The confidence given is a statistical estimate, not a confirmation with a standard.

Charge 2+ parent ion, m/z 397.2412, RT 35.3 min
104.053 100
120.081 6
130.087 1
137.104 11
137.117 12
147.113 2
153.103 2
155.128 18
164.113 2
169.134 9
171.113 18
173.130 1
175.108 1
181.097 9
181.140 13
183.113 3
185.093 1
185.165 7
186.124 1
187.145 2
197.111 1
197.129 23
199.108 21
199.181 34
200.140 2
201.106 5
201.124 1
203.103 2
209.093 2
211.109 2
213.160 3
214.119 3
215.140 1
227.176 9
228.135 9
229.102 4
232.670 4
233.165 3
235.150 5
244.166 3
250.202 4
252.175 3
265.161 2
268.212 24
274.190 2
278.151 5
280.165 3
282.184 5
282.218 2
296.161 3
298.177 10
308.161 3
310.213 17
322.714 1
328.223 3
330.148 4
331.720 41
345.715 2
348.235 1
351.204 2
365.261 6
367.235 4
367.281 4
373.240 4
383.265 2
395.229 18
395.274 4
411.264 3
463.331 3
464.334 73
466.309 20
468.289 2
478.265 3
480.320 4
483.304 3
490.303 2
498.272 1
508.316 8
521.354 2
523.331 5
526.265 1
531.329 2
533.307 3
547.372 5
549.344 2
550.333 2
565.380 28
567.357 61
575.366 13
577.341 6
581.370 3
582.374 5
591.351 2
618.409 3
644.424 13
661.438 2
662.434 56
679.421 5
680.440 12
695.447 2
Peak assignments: 155.13 [y1 +K[Label:13C(6)15N(2)]]; 268.21 [y2 +I]; 367.28 [y3 +V]; 464.33 [y4 +P]; 232.67 [y4 2+]; 565.38 [y5 +T]; 662.43 [y6 +P]; 331.72 [y6 2+]; 229.10 [b2 +MP]; 330.15 [b3 +T]; 526.27 [b5 +PV]; 137.12 [y1-H2O]; 250.20 [y2-H2O]; 547.37 [y5-H2O]; 274.19 [y5-H2O 2+]; 644.42 [y6-H2O]; 322.71 [y6-H2O 2+]; 201.11 [a2]; 498.27 [a5]; 169.13 [PV-CO internal]; 171.11 [PT-CO internal]; 181.10 [PT-H2O internal]; 185.17 [VI-CO internal]; 197.13 [PV internal]; 199.11 [PT internal]; 213.16 [VI internal]; 278.15 [PTP-H2O internal]; 280.17 [TPV-H2O internal]; 296.16 [PTP internal]; 298.18 [TPV internal]; 310.21 [PVI internal]; 395.23 [PTPV internal]; 411.26 [TPVI internal]; 508.32 [PTPVI internal]; 104.05 [immonium M]
Proposed sequence: MPTPVIK[Label:13C(6)15N(2)] (prob. 99%)
Calculated monoisotopic mass: 792.4659 Da | Source protein: Fumarate hydratase, mitochondrial (FH, P07954) | Location: 88-94 | Precursor neutral mass: 792.468 Da

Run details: Source species: Homo sapiens. Conditions of this sample: strain: MKN-74; material: cells; health: stomach cancer; fraction: fraction 7. Proteolysis: trypsin. Precursors were fragmented using HCD; instrument: Q Exactive.